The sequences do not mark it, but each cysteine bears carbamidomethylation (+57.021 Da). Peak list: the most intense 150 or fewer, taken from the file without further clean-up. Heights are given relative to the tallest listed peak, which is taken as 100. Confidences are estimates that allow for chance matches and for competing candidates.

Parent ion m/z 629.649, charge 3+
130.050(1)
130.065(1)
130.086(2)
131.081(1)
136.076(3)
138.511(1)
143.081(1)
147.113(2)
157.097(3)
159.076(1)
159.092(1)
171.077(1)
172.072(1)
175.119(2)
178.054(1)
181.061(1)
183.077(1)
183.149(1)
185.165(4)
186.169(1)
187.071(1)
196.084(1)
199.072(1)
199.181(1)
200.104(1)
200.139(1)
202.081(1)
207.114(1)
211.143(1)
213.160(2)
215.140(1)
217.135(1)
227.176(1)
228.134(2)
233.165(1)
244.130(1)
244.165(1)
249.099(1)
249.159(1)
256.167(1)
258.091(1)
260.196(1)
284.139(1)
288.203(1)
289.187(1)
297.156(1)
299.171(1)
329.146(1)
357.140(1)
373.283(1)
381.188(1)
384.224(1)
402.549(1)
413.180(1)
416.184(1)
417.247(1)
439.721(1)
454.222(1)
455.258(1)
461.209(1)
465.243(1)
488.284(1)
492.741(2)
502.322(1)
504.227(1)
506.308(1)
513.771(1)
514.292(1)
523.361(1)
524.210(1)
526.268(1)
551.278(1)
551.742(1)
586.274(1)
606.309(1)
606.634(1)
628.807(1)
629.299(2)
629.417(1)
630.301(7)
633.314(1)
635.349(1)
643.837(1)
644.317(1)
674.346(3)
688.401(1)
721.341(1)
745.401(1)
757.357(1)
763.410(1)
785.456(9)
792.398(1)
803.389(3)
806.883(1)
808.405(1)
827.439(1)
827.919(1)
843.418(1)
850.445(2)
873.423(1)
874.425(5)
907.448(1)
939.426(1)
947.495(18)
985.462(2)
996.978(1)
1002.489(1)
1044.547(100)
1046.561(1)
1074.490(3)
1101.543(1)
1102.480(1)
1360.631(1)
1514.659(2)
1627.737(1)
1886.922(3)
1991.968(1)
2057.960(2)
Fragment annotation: y1-NH3 = 130.086; Imm-Y = 136.076; b2 = 143.081; y1 = 147.113; Imm-W = 159.092; a3 = 244.130; y2 = 260.196; y3 = 373.283; y6-H2O^2 = 384.224; b9-H2O^2 = 461.209; y4 = 502.322; b5 = 524.210; b10^2 = 551.742; y5 = 688.401; y6 = 785.456; y13^2 = 808.405; a10 = 1074.490; b10 = 1102.480; b13 = 1514.659; b14 = 1627.737; prec = 1886.922
Ranked matches:
#1 AAEHDKTGEYPWEIIK - 90%
Modified residues: none
Monoisotopic mass: 1885.9210 Da
Intensity explained: 14%
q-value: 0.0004
From protein: Medium-chain specific acyl-CoA dehydrogenase, mitochondrial (NEMVEDRAFT_v1g125111, A7SNP7)
Position in protein: 33-48
Protein's organism: Nematostella vectensis
Measured neutral mass: 1885.925 Da

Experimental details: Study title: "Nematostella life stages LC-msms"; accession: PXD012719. The sample under study is from Nematostella vectensis. Cleavage enzyme: trypsin. The instrument was Q Exactive. Peaks come from MaxQuant's processed lists, in which most multiply charged fragments are given as 1+.